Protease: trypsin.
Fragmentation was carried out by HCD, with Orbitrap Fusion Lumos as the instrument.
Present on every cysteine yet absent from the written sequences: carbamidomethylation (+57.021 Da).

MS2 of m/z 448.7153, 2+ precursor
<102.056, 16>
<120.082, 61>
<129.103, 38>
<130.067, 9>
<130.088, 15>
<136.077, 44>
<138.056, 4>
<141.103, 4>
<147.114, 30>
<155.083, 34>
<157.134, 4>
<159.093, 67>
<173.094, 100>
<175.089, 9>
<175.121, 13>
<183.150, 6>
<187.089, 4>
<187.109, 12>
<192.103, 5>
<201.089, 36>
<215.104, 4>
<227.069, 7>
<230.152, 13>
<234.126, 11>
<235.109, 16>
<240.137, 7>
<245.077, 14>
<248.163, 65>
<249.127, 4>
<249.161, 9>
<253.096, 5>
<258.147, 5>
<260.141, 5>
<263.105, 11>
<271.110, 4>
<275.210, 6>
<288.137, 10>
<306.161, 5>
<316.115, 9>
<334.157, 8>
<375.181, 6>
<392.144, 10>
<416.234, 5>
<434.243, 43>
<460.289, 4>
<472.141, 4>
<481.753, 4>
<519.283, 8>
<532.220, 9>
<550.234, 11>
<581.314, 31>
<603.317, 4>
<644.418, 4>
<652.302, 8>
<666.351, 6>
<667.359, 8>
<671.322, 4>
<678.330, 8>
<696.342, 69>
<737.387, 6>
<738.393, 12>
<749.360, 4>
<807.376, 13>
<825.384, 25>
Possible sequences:
#1 AEDFWTK	99%
Modifications: none
Monoisotopic mass: 895.4076 Da
Bonds covered: 6 of 6
Identified fragments:
147.114 y1
248.163 y2
434.243 y3
581.314 y4
696.342 y5
825.384 y6
201.089 b2
316.115 b3
129.103 y1-H2O
130.088 y1-NH3
230.152 y2-H2O
416.234 y3-H2O
678.330 y5-H2O
807.376 y6-H2O
173.094 a2
227.069 internal ED-H2O
235.109 internal DF-CO
245.077 internal ED
260.141 internal WT-CO
263.105 internal DF
288.137 internal WT
306.161 internal FW-CO
334.157 internal FW
550.234 internal DFWT
102.056 imm E
120.082 imm F
159.093 imm W